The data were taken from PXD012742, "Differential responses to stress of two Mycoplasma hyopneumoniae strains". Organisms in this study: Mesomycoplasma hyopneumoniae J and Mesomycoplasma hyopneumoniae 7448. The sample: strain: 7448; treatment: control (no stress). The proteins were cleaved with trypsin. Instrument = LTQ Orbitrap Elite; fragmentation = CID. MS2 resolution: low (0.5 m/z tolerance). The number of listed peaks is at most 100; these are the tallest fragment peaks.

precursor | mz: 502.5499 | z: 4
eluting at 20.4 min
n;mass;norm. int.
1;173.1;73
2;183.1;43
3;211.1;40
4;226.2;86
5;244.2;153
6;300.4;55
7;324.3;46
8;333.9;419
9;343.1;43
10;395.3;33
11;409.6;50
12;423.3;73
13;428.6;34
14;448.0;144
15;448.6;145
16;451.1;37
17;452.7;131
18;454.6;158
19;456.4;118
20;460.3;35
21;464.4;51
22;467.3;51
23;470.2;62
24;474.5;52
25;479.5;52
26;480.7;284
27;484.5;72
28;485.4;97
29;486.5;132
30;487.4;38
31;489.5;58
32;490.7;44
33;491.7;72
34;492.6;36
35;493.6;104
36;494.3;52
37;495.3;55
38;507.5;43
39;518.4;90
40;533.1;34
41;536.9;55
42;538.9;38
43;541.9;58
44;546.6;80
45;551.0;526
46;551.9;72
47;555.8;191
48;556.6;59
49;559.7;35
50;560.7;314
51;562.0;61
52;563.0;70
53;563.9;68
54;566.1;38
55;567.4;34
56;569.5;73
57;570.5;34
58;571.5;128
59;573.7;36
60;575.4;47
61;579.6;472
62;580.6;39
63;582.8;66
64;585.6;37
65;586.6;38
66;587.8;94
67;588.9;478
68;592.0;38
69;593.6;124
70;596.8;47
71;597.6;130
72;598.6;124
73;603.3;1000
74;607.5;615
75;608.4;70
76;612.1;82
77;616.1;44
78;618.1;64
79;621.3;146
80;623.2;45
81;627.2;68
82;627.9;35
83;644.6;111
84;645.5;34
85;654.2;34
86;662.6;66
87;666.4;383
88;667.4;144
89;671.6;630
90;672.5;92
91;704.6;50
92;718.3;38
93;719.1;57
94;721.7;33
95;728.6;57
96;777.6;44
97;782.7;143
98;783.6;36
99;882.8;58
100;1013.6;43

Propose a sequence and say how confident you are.
1) SLKSHFRDELKPLLVPK	99%

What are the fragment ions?
226.2 = y2-18, 244.2 = y2, 333.9 = y6^2+, 448.0 = b11^3+, 454.6 = y8^2+, 456.4 = y4, 486.5 = b8^2+, 551.0 = b9^2+, 555.8 = b14^3+, 560.7 = y14^3+, 569.5 = y5, 570.5 = y5 iso1, 588.9 = b15^3+, 603.3 = y15^3+, 607.5 = b10^2+, 621.3 = b16^3+, 666.4 = y6, 667.4 = y6 iso1, 671.6 = b11^2+

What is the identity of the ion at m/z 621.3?
The signal at m/z 621.3 corresponds to b16^3+, namely the first 16 residues (SLKSHFRDELKPLLVP), charge 3+.

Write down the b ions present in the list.
b8, b9, b10, b11, b14, b15 and b16.